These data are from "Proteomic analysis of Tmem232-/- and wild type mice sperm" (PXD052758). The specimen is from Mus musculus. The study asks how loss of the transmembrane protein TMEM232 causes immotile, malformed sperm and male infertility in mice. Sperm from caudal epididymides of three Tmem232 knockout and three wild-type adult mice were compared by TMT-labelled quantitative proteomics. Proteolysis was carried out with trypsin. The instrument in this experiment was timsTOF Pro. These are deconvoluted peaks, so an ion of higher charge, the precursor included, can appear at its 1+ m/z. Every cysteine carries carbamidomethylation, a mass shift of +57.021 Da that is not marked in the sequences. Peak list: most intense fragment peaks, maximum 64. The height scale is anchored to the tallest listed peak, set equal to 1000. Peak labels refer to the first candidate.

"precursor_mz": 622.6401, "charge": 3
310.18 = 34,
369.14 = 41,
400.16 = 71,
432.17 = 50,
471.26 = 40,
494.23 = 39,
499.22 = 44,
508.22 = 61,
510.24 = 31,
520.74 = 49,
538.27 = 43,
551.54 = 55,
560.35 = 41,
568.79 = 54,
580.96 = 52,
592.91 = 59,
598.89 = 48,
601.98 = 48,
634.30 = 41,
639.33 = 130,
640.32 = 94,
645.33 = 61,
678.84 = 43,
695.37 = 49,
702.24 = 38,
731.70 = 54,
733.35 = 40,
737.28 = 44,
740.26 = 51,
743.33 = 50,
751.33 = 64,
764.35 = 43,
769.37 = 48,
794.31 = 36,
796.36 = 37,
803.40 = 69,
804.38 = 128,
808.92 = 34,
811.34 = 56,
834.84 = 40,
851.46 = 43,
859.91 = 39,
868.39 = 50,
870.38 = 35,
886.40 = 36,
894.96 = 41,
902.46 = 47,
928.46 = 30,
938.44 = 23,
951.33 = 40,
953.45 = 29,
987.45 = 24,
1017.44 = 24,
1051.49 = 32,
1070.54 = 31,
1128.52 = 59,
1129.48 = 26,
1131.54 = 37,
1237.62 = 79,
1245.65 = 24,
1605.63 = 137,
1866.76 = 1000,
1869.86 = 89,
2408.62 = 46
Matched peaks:
310.18: y2 +YK
538.27: y4 +PM
639.33: y5 +T
851.46: y7 +LV
1237.62: y11
803.40: y14(2+) +CAH
859.91: y15(2+) +I
508.22: b9(2+)
1128.52: b10 +L
678.84: y12-18(2+)
499.22: b9-18(2+)
Interpretation: FICAHPASMLVTPMYK (0.99)
PTMs: only the fixed ones
Elemental formula: C85H132N20O21S3
Intensity explained: 16%
Backbone bonds with an ion: 8 of 15
Source protein: Nuclear pore membrane glycoprotein 210-like (Nup210l, Q9D2F7)
Location: 751-766
Species: Mus musculus
Observed mass: 1864.898 Da